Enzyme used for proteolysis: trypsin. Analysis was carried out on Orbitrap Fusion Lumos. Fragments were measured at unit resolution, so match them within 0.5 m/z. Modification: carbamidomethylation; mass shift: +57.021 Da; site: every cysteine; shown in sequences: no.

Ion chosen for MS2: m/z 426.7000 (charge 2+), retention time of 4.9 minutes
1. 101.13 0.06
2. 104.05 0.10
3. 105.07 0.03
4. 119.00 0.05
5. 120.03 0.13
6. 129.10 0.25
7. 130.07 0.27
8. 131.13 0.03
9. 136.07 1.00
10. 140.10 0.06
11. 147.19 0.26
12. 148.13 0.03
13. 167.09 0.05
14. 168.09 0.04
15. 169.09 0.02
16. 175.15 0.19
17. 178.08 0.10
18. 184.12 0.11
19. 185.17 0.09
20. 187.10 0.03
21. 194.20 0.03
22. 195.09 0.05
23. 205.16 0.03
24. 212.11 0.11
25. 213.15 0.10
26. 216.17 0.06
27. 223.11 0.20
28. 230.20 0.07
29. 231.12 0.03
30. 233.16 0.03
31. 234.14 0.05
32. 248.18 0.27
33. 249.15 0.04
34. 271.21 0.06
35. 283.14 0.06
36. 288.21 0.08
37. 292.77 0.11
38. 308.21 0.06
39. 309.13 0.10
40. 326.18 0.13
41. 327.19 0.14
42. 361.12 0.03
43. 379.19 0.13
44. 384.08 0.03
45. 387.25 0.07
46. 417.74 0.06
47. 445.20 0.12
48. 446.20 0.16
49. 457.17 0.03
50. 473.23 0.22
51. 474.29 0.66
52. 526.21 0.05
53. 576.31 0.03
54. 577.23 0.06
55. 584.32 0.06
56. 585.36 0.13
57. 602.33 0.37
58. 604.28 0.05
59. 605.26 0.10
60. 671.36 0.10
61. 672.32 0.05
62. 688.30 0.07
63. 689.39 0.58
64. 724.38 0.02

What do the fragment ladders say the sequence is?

Taking the precursor at m/z 426.7000 with its charge of 2+, we get a neutral mass of 851.385 Da.

Series: y; read from: C-terminus; start: water plus a proton (19.018):
y1 147.19: +128.17 = K/Q
y2 248.18: +100.99 = T
y3 379.19: +131.01 = M
y4 526.21: +147.02 = F
Gap from the last y ion to MH+: 326.18 = perhaps Y + Y

b series, N-terminal residue first, counted from a proton (1.007):
b2 213.15: +212.14 = a gap that fits D + P, or L/I + V (order open)
b3 327.19: +114.04 = N
b4 474.29: +147.10 = F
b5 605.26: +130.97 = M
MH+ - H2O - last b ion: 229.12 = a gap that fits D + N, or K/Q + T (order open)

Putting the steps together: [212.14]NFMT(K/Q). This is not a full sequence.

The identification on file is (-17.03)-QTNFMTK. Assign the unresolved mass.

212.14: (-17.03)-QT, 212.080 by calculation
Peptide mass: 851.385 Da (calculated).

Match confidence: 99%
Explained peaks:
ion	m/z
imm(M)	104.05
imm(F)	120.03
y1-H2O+	129.10
y1-NH3+	130.07
y1+	147.19
b2-H2O+	195.09
b2+	213.15
y2-H2O+	230.20
y2+	248.18
b3-H2O+	309.13
b3+	327.19
y3+	379.19
precursor-H2O++	417.74
a4+	446.20
b4-NH3+	457.17
b4+	474.29
y4+	526.21
a5+	577.23
b5+	605.26
b6-H2O+	688.30
b6-NH3+	689.39
y6-NH3+	724.38